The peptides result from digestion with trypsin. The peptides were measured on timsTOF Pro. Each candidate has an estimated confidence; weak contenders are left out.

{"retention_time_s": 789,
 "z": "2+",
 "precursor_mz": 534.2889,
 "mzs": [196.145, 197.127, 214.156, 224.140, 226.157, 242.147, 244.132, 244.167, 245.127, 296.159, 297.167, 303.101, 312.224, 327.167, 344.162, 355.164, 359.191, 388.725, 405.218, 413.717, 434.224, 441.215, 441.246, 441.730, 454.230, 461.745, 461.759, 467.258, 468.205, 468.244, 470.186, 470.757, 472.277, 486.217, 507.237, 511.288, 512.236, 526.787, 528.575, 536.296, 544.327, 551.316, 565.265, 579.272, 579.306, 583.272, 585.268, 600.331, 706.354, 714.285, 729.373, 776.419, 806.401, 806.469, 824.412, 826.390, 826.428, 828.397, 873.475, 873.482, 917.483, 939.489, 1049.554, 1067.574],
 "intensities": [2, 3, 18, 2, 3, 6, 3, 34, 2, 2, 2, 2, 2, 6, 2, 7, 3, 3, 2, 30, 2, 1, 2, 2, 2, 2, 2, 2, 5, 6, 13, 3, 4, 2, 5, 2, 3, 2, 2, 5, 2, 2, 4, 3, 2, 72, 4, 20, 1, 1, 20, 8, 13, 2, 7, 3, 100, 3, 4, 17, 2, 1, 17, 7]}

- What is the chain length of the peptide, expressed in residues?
  It has 10 residues.

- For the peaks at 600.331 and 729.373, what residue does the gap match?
  A difference of 129.042 is observed; it matches glutamate (E), residue mass 129.043.

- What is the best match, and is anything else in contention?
  QLPEGALDPK (99%)

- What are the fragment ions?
  244.17 [y2], 359.19 [y3], 472.28 [y4], 600.33 [y6], 729.37 [y7], 826.43 [y8], 413.72 [y8 2+], 242.15 [b2], 468.24 [b4], 824.41 [b8], 461.75 [y9-NH3 2+], 224.14 [b2-H2O], 579.27 [b6-NH3], 806.40 [b8-H2O], 214.16 [a2], 1067.57 [p], 583.27 [int PEGALD]

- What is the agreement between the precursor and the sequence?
  Calculated m/z 534.2902 implies an error of -2.5 ppm.